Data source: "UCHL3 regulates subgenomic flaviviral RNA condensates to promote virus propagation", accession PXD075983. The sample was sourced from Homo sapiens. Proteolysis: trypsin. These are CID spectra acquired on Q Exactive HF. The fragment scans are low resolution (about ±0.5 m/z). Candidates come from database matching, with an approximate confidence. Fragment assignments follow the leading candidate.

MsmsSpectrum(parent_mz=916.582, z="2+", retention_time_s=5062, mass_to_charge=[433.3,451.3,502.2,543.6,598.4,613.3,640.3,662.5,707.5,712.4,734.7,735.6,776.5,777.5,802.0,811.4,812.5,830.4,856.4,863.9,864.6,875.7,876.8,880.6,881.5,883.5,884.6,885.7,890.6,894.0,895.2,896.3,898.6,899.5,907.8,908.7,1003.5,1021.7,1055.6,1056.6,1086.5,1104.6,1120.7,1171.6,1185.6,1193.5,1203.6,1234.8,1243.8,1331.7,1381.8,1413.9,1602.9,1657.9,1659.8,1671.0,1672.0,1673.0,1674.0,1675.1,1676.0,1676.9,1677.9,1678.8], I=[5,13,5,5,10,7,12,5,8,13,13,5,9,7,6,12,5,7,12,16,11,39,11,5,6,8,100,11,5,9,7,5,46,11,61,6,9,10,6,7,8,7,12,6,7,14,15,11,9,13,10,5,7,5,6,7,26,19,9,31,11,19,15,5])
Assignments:
433.3 → y1-H2O
451.3 → y1
598.4 → y2
707.5 → y7^2
712.4 → y3
811.4 → y4
812.5 → y4 iso1
907.8 → parent-H2O^2
1003.5 → b4-H2O
1021.7 → b4
1120.7 → b5
1234.8 → b6
1243.8 → y5
1381.8 → b7
1413.9 → y7
Best candidate: (tmtpro)-NGIK(tmtpro)VNFK(tmtpro)
Conf.: confident
Next best: none
Mods: a TMTpro tag on the N-terminus, a TMTpro tag on K4 and a TMTpro tag on K8
Chemical formula: C66[13C]21H145N15[15N]6O20
Bonds covered: 6 of 7
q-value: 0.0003
Protein's organism: Aequorea victoria
Measured neutral mass: 1831.149 Da
Stretches of unproven order: G2-I3